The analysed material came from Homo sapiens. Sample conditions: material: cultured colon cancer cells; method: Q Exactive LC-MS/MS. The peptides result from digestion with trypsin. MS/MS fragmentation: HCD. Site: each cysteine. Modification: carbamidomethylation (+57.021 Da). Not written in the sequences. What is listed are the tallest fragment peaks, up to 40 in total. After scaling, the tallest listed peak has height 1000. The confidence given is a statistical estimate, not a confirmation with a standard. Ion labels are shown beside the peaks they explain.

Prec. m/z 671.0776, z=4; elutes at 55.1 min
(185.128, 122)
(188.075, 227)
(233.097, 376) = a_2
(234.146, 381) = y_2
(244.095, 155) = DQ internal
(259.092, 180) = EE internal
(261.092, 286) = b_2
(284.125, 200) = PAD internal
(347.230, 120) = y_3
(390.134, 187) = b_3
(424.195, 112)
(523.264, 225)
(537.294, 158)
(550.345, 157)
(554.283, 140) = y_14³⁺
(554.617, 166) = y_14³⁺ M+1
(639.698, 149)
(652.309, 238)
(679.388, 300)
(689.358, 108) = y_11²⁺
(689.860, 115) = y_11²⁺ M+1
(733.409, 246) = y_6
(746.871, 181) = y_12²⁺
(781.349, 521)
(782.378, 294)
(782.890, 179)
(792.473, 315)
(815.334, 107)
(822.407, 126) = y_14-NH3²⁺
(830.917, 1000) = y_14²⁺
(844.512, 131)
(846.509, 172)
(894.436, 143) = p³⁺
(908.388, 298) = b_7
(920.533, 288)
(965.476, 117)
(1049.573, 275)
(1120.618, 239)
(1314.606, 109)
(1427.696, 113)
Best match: MEEFKDQLPADECNKLKEEISK [99%]
Theoretical neutral mass: 2680.2724 Da
Explained intensity: 49%
Neutral mass: 2680.281 Da